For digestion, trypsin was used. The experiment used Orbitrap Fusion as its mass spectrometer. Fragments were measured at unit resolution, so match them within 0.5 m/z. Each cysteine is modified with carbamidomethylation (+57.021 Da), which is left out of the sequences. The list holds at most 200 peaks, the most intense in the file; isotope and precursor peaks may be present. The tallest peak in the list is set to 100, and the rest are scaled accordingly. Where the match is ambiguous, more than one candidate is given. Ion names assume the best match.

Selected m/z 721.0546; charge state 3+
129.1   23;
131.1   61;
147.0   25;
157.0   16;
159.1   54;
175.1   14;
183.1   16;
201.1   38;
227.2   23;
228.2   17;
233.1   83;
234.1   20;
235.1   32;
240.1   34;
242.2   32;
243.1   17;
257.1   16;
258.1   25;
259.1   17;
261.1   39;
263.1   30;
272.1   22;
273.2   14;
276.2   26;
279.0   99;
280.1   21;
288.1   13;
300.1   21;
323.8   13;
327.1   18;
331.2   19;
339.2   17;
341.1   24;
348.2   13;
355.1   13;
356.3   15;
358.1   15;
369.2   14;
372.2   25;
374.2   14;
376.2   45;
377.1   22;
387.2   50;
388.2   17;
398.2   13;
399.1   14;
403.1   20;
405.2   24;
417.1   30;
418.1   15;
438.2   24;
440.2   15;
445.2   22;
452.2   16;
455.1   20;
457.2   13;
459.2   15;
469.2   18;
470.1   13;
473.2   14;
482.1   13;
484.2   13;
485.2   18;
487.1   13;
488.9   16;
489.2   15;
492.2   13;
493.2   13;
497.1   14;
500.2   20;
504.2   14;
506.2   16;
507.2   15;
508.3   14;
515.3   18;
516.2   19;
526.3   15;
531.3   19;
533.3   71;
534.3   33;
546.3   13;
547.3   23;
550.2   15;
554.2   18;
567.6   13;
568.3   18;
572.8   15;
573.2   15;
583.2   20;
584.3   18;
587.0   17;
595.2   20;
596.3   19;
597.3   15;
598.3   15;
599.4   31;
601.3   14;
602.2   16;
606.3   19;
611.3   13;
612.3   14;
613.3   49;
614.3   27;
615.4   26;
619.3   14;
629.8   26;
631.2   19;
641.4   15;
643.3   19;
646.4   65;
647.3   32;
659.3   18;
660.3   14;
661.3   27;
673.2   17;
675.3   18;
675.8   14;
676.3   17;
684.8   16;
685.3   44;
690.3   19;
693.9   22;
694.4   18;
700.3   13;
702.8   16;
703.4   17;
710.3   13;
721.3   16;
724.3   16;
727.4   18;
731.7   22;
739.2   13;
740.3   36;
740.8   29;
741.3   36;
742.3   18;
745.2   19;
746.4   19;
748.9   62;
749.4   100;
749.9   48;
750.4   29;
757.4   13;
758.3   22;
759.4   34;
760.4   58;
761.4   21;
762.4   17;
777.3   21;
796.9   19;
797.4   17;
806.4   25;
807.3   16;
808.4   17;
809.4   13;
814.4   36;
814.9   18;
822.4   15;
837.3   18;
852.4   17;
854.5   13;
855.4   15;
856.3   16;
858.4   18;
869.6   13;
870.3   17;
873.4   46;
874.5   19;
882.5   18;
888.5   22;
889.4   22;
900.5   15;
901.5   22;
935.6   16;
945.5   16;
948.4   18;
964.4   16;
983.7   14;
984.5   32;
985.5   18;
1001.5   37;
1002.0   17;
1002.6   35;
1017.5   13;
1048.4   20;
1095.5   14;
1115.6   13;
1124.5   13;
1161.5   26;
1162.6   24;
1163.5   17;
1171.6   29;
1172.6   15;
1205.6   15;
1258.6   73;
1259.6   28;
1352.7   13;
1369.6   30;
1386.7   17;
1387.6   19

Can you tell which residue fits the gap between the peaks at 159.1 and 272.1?
The gap equals 113.0 and corresponds to leucine or isoleucine (L/I), which has a residue mass of 113.1.

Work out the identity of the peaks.
y1 (147.0), y2 (276.2), y3 (405.2), y4 (533.3), y5 (646.4), y6 (759.4), y7 (873.4), y8 (1001.5), y10 (1171.6), y11 (1258.6), y11²⁺ (629.8), y12 (1386.7), y12²⁺ (693.9), y14²⁺ (814.4), y16²⁺ (945.5), y17²⁺ (1002.0), b2 (159.1), b3 (272.1), b4 (387.2), y1-H2O (129.1), y7-H2O (855.4), b4-H2O (369.2), b7-H2O (757.4), a2 (131.1), y4-H2O or b10-H2O²⁺ (515.3), b4 iso1 (388.2), y7 iso1 (874.5), y10 iso1 (1172.6), y11 iso1 (1259.6)

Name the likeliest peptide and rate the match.
SALDFLQQSGIQNIIKEEK
Assignment confidence: 99%

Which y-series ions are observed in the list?
y1, y2, y3, y4, y5, y6, y7, y8, y10, y11, y12, y14, y16 and y17.

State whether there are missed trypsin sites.
1 missed, following K16.